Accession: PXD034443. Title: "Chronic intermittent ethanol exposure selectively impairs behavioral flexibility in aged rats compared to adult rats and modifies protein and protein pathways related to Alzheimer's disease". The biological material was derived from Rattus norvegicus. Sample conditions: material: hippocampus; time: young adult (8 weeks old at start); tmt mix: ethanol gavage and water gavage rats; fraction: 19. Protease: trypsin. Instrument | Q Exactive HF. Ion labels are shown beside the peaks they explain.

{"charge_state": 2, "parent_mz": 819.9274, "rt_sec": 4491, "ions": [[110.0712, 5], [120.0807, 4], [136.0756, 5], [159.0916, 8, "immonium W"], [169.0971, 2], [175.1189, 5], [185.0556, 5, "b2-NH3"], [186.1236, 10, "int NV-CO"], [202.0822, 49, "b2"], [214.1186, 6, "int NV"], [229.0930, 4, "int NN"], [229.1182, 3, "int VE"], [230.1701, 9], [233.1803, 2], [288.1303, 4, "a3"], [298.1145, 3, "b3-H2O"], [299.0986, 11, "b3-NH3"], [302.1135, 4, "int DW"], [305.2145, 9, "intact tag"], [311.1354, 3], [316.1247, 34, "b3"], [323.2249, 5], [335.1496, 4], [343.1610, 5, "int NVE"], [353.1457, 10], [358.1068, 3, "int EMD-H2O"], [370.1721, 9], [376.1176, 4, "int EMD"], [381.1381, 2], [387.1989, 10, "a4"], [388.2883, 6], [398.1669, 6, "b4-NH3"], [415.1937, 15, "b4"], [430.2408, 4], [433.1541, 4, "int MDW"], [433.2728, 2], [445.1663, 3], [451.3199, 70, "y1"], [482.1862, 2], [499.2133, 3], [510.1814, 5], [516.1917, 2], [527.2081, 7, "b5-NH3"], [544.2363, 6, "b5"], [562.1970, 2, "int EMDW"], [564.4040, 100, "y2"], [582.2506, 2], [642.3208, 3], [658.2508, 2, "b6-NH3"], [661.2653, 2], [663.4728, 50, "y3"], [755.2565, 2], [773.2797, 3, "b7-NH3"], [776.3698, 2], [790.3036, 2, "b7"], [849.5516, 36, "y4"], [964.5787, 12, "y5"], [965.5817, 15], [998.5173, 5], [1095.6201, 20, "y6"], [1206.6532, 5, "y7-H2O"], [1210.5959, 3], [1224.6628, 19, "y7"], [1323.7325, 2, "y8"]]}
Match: SNNVEMDWVLK[TMTpro]
ID confidence: almost certain, 99%
Other possibilities: none in contention
Chemical formula: C66[13C]7H116N16[15N]2O22S
Calculated mass: 1637.8408 Da
Precursor neutral mass: 1637.840 Da
Residues the ladder does not order: S1-N2